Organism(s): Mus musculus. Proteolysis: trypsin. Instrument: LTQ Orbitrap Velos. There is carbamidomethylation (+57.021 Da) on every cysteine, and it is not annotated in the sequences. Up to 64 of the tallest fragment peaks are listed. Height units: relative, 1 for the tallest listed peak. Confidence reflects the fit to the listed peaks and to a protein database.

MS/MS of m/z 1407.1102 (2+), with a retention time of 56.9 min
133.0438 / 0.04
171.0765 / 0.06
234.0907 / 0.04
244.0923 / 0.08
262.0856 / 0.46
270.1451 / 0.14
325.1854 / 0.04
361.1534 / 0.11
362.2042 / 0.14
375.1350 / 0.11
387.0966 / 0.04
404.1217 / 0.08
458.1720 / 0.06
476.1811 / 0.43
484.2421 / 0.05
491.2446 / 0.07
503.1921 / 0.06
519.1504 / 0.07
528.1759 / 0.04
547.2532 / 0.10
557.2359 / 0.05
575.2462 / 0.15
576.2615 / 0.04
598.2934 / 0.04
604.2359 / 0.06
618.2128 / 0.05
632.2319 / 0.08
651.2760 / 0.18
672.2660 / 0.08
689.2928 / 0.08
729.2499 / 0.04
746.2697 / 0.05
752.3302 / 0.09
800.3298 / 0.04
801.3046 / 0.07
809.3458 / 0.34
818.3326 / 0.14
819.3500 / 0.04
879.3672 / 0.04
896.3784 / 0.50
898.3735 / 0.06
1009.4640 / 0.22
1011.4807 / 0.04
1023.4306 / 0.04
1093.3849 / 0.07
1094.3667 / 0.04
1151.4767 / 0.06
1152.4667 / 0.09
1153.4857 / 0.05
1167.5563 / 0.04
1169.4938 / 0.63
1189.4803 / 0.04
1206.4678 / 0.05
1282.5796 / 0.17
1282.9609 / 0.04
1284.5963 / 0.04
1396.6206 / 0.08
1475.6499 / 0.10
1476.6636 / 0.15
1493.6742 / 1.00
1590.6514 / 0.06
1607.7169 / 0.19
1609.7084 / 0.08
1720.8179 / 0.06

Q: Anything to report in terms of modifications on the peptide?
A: No, there is none to report.

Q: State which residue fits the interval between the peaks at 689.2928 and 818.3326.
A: The separation is 129.0398, consistent with glutamate (E) at residue mass 129.0426.

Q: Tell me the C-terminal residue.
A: K, lysine.

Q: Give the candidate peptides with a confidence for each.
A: TCVDVNECDLNPNICLSGTCENTK
Conf.: 90%

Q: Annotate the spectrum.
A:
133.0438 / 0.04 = Imm-C(cam)
171.0765 / 0.06 = n/a
234.0907 / 0.04 = a2
244.0923 / 0.08 = int(NE)
262.0856 / 0.46 = b2
270.1451 / 0.14 = n/a
325.1854 / 0.04 = int(LNP)
361.1534 / 0.11 = b3
362.2042 / 0.14 = y3
375.1350 / 0.11 = int(CVD)
387.0966 / 0.04 = n/a
404.1217 / 0.08 = int(NEC)
458.1720 / 0.06 = b4-H2O
476.1811 / 0.43 = b4
484.2421 / 0.05 = n/a
491.2446 / 0.07 = y4
503.1921 / 0.06 = int(VNEC)
519.1504 / 0.07 = int(NECD)
528.1759 / 0.04 = n/a
547.2532 / 0.10 = a5
557.2359 / 0.05 = b5-H2O
575.2462 / 0.15 = b5
576.2615 / 0.04 = n/a
598.2934 / 0.04 = n/a
604.2359 / 0.06 = n/a
618.2128 / 0.05 = n/a
632.2319 / 0.08 = n/a
651.2760 / 0.18 = y5
672.2660 / 0.08 = b6-NH3
689.2928 / 0.08 = b6
729.2499 / 0.04 = n/a
746.2697 / 0.05 = n/a
752.3302 / 0.09 = y6
800.3298 / 0.04 = b7-H2O
801.3046 / 0.07 = b7-NH3
809.3458 / 0.34 = y7
818.3326 / 0.14 = b7
819.3500 / 0.04 = n/a
879.3672 / 0.04 = n/a
896.3784 / 0.50 = y8
898.3735 / 0.06 = n/a
1009.4640 / 0.22 = y9
1011.4807 / 0.04 = n/a
1023.4306 / 0.04 = n/a
1093.3849 / 0.07 = b9
1094.3667 / 0.04 = n/a
1151.4767 / 0.06 = y10-H2O
1152.4667 / 0.09 = y10-NH3
1153.4857 / 0.05 = n/a
1167.5563 / 0.04 = n/a
1169.4938 / 0.63 = y10
1189.4803 / 0.04 = n/a
1206.4678 / 0.05 = b10
1282.5796 / 0.17 = y11
1282.9609 / 0.04 = n/a
1284.5963 / 0.04 = n/a
1396.6206 / 0.08 = y12
1475.6499 / 0.10 = y13-H2O
1476.6636 / 0.15 = y13-H2O isotope
1493.6742 / 1.00 = y13
1590.6514 / 0.06 = n/a
1607.7169 / 0.19 = y14
1609.7084 / 0.08 = n/a
1720.8179 / 0.06 = n/a

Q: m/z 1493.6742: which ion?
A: It is y13 at m/z 1493.6742: the last 13 residues (PNICLSGTCENTK), charge 1+.

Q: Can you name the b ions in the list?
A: b2, b3, b4, b5, b6, b7, b9 and b10.

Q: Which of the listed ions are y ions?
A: y3, y4, y5, y6, y7, y8, y9, y10, y11, y12, y13 and y14.